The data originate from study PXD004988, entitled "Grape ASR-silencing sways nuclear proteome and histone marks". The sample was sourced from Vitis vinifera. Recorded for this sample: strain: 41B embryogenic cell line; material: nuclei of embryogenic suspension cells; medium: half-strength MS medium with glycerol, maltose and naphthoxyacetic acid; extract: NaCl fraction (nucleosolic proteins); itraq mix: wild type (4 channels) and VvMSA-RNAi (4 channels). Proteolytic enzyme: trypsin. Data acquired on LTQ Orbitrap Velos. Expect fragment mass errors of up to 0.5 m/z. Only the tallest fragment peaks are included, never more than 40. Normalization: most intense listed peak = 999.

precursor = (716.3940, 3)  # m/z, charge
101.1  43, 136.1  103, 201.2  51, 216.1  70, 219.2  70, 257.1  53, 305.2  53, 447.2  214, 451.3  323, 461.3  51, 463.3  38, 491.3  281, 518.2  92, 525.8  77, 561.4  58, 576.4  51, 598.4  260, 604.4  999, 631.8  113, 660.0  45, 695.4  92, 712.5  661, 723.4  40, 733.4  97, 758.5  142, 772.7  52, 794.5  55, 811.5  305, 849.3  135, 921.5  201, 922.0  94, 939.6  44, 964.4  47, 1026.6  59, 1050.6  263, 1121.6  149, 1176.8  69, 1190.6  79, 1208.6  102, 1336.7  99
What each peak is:
b2: 604.4
y3: 712.5
y1: 451.3
y4: 811.5
b1: 491.3
b6: 1050.6
y2: 598.4
b5: 921.5
b7: 1121.6
b4: 758.5
b12++: 849.3
imm. Y: 136.1
b8: 1208.6
b9: 1336.7
y9++ or y3-NH3: 695.4
b8-H2O: 1190.6
b6++: 525.8
y6: 1026.6
b7++: 561.4
y4-NH3: 794.5
y11++: 772.7
a2: 576.4
b9-H2O++: 660.0
y5: 939.6
a1: 463.3
Interpretation: [+304.2054]-WLPGYEASQVNFK[+304.2054]
P(correct): 0.99
Not ruled out: nothing close
Formula: C87[13C]14H151N23[15N]2O26
Calculated monoisotopic mass: 2146.1672 Da
Precursor mass error: -3.3 ppm
Bond coverage: 11 of 12
Residues whose order the peaks leave open: P3-G4